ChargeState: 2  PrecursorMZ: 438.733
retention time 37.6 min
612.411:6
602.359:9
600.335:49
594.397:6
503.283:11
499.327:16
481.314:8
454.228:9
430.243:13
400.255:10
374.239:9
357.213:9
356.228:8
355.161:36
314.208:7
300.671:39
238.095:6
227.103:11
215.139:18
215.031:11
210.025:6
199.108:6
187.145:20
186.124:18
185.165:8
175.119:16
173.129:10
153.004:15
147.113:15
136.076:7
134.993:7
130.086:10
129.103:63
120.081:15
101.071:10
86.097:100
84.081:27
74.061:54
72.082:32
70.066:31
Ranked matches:
1. LSDAFPAR (0.60)
Precursor neutral mass: 875.451 Da
Labelled peaks: 70.066 immonium P; 86.097 immonium L/I; 120.081 immonium F; 173.129 a2; 175.119 y1

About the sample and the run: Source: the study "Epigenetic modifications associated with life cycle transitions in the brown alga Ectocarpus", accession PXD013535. The sample originates from Ectocarpus siliculosus. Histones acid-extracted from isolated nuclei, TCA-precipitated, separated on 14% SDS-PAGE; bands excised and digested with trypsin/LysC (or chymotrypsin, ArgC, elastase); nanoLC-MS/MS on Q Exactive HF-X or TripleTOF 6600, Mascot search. Experimental condition: strain: Ec32; material: histones from isolated nuclei; extract: acid-extracted histones, SDS-PAGE gel band, protease digest. Proteolytic enzyme: trypsin. How were the spectra acquired? On Q Exactive HF-X, using HCD.